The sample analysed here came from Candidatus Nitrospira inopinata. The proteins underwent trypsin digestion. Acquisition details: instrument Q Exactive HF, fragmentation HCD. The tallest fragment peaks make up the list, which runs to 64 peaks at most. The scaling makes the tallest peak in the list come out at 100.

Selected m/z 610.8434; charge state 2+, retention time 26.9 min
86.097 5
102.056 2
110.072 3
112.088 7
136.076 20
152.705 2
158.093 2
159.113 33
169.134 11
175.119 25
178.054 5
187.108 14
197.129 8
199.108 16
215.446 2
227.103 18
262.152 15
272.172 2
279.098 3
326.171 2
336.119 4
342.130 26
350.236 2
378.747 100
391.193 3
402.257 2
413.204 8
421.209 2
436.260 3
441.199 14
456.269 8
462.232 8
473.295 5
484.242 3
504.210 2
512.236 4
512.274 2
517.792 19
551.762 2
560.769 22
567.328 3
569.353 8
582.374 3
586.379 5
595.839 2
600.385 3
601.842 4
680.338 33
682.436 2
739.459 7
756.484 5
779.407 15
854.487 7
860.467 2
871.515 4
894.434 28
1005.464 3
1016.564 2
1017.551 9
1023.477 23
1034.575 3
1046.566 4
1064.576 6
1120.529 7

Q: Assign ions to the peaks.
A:
  175.119 y1
  402.257 y3
  473.295 y4
  586.379 y5
  350.236 y6^2
  756.484 y7
  378.747 y7^2
  871.515 y8
  436.260 y8^2
  1034.575 y9
  517.792 y9^2
  567.328 y10^2
  187.108 b2
  1046.566 b10
  158.093 y1-NH3
  456.269 y4-NH3
  569.353 y5-NH3
  682.436 y6-NH3
  739.459 y7-NH3
  854.487 y8-NH3
  1016.564 y9-H2O
  1017.551 y9-NH3
  504.210 b5-H2O
  159.113 a2
  601.842 precursor-H2O^2
  279.098 int YD
  336.119 int YDG
  86.097 immonium L/I
  112.088 immonium R-NH3
  136.076 immonium Y

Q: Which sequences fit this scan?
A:
- SVYDGLIAARR: 0.99
Likely co-fragmented peptide: VPEDVAFAESR (2+, m/z 610.30): b2 197.129, y2 262.152, b3 326.171, y3 391.193, b4 441.199, y4 462.232, y6 680.338, y7 779.407, y8 894.434, y9 1023.477, y10 1120.529